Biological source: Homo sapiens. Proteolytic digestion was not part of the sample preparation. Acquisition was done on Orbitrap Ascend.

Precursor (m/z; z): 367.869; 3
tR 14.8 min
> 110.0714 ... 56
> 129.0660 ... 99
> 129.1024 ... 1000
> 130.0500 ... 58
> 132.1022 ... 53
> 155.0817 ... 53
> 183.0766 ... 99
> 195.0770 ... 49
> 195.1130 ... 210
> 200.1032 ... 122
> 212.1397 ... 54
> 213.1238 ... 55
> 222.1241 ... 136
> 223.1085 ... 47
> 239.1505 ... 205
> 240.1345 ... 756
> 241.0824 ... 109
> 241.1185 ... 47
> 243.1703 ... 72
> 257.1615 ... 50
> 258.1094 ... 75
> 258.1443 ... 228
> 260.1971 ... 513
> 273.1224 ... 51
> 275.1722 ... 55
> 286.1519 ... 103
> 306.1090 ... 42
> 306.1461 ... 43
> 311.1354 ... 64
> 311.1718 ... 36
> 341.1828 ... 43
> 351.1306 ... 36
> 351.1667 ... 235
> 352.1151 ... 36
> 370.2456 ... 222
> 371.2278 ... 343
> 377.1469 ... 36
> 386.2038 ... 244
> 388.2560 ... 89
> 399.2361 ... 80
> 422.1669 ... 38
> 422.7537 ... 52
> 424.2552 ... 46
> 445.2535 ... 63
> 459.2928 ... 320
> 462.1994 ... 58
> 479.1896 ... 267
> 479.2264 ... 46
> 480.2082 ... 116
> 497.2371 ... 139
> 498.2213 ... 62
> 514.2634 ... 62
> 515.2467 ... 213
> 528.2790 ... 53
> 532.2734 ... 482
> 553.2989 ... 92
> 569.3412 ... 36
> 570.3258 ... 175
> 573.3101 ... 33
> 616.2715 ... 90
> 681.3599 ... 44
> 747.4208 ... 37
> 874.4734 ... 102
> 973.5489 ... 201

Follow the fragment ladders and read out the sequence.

At charge 3+, a precursor m/z of 367.869 gives a neutral mass of 1100.585 Da.

Reading the y ions from the C-terminus, with water plus a proton (19.018) as the start:
y1 132.1022: +113.0844 = L/I
y2 260.1971: +128.0949 = K
y3 388.2560: +128.0589 = Q
y4 459.2928: +71.0368 = A
Subtracting the last y ion from MH+: 642.30 = residues not identified by this step

Reading from the N-terminal end, the b series starts at a proton (1.007):
b2 258.1443: +257.1370 = a gap that fits E + K, or R + T (order open)
b3 386.2038: +128.0595 = Q
b4 515.2467: +129.0429 = E

Joining the ladders at b 515.2467 and y 459.2928: 128.06 = Q

The steps fix [gap 257.1370]QEQAQKL, where a mass stands for residues that they leave open. Each L may be isoleucine.

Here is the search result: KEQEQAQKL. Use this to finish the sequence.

The gap of 257.1370 is KE, calculated 257.138.
The peptide's calculated mass is 1100.583 Da.

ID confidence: 99%
Peak annotations: 132.1022 -> y1; 240.1345 -> b2-H2O; 241.1185 -> b2-NH3; 243.1703 -> y2-NH3; 258.1443 -> b2; 260.1971 -> y2; 370.2456 -> y3-H2O; 371.2278 -> y3-NH3; 386.2038 -> b3; 388.2560 -> y3; 459.2928 -> y4; 497.2371 -> b4-H2O; 498.2213 -> b4-NH3; 515.2467 -> b4; 570.3258 -> y5-NH3